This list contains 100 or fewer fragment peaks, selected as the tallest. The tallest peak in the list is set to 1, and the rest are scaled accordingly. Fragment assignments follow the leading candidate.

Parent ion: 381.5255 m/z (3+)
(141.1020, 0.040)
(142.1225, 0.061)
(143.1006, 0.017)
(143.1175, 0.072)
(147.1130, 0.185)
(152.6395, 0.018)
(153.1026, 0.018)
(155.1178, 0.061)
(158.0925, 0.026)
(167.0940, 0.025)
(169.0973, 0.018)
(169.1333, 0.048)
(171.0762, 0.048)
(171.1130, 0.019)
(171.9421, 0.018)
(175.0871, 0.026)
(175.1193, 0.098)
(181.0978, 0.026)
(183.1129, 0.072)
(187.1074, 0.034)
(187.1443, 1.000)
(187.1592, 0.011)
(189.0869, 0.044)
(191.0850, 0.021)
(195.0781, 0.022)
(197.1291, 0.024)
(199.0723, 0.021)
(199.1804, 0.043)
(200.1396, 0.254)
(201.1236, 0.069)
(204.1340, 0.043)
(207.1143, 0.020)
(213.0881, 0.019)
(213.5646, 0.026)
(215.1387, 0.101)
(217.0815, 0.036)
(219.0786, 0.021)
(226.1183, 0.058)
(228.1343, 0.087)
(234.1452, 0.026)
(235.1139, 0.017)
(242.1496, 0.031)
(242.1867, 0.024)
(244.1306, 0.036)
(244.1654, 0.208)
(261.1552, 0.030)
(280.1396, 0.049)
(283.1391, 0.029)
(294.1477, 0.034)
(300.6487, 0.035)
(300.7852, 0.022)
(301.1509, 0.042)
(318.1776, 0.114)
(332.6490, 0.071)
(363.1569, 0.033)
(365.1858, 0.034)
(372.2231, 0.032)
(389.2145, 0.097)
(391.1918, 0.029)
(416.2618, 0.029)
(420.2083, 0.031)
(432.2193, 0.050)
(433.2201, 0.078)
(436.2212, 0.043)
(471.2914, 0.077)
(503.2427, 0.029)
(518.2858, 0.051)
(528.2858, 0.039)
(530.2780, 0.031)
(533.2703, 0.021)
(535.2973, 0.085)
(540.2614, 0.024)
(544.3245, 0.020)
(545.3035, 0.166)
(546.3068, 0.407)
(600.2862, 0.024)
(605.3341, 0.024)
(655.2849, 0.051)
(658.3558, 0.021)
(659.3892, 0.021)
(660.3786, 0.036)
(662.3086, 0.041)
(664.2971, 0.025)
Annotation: 147.1130 (y1 +K), 261.1552 (y2 +N), 318.1776 (y3 +G), 389.2145 (y4 +A), 432.2193 (y8++), 280.1396 (b3 +AAH), 540.2614 (b5 +LM(ox)), 655.2849 (b6 +D), 244.1306 (y2-NH3), 301.1509 (y3-NH3)
Putative peptide: AAHLM(ox)DVAGNK [0.90]
Mods: oxidation on M5
Theoretical neutral mass: 1141.5550 Da
Share of listed intensity explained: 13%
Precursor neutral mass: 1141.555 Da

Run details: The sample derives from Rattus norvegicus. Sample details: strain: Sprague-Dawley; material: liver; treatment: none (standard diet alone); dose: 0 mg/kg body weight; medium: standard diet; time: 12 weeks. Digestion was done with trypsin. The measurements used Q Exactive as the mass spectrometer and HCD for fragmentation.